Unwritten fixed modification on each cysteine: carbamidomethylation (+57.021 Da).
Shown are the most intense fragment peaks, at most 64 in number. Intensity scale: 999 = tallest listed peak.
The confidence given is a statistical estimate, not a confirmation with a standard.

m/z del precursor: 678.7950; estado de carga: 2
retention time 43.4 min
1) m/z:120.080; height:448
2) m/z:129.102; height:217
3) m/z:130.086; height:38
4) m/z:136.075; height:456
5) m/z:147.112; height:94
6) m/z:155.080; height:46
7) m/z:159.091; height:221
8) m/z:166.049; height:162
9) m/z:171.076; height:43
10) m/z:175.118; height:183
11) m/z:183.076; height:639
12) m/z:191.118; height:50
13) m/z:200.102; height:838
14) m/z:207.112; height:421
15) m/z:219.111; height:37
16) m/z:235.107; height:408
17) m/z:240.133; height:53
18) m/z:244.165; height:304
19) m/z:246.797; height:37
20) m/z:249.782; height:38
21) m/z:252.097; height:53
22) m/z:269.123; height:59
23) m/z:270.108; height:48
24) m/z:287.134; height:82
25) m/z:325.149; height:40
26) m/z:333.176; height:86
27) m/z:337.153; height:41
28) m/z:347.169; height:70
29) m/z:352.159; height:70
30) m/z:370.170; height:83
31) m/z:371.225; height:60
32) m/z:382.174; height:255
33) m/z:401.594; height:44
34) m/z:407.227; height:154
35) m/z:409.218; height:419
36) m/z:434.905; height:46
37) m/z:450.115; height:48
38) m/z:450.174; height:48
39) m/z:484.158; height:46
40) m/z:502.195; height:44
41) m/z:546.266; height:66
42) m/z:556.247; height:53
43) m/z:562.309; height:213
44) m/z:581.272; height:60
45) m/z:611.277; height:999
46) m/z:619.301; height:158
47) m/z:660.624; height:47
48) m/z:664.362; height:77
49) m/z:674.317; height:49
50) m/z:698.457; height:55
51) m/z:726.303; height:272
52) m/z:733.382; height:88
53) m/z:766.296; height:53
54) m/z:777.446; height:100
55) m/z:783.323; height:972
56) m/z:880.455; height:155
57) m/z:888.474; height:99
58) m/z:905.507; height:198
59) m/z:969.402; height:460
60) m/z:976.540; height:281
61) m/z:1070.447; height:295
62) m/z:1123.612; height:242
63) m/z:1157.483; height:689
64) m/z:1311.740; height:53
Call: AQSTWGN(deam)SDFSR [0.99]
Chemical formula: C57H81N17O22 | Explained intensity: 62% | Cleavages seen: 8 of 11 | Protein: Putative aldehyde dehydrogenase-like protein YHR039C (MSC7, P38694) | Location: 144-155 | Neutral mass: 1355.575 Da
Assignments:
175.118: y1 +R
409.218: y3 +FS
611.277: y5 +SD
726.303: y6 +N(deam)
783.323: y7 +G
969.402: y8 +W
1070.447: y9 +T
1157.483: y10 +S
200.102: b2 +AQ
287.134: b3 +S
766.296: y7-NH3
183.076: b2-NH3
269.123: b3-H2O
270.108: b3-NH3
370.170: b4-H2O
556.247: b5-H2O
207.112: internal FS-CO
235.107: internal FS
120.080: Imm-F
159.091: Imm-W

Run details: The sample derives from Saccharomyces cerevisiae. Experimental condition: strain: BY4742 derivative; material: purified oligosaccharyltransferase complex; genotype: OST3 complex only (ost6 deletion, OST3 overexpression, OST4-1D4 tag); extract: tryptic peptides, EndoH deglycosylated. Protease: trypsin. Instrument: Q Exactive (fragmentation by HCD).